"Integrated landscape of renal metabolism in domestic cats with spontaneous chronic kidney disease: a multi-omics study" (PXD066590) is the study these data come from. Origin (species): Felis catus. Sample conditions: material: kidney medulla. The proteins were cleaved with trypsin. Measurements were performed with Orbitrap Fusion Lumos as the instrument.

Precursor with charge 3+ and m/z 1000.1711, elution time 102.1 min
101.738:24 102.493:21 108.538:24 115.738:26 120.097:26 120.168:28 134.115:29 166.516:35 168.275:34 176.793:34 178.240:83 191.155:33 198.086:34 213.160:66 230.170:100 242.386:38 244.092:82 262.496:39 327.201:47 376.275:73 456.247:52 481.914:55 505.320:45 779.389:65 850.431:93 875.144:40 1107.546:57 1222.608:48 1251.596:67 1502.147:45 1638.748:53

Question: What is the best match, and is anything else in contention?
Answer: {"LVNEVTEFAK[TMT6plex]GC[Carbamidomethyl]VADQSAANC[Carbamidomethyl]EK[TMT6plex]": "high"}

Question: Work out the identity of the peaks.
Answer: 213.160 is b2; 230.170 is tag ion; 244.092 is int(NE); 327.201 is b3; 376.275 is y1; 456.247 is b4; 505.320 is y2; 779.389 is y4; 850.431 is y5; 1107.546 is y16(2+); 1222.608 is y18(2+); 1251.596 is y9; 1638.748 is y13

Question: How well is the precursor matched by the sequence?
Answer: Taking 1000.1720 as the calculated m/z, the error equals -0.9 ppm.

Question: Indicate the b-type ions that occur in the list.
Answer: b2, b3 and b4.

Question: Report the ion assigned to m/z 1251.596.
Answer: The peak at m/z 1251.596 is y9: the last 9 residues (DQSAANCEK), charge 1+.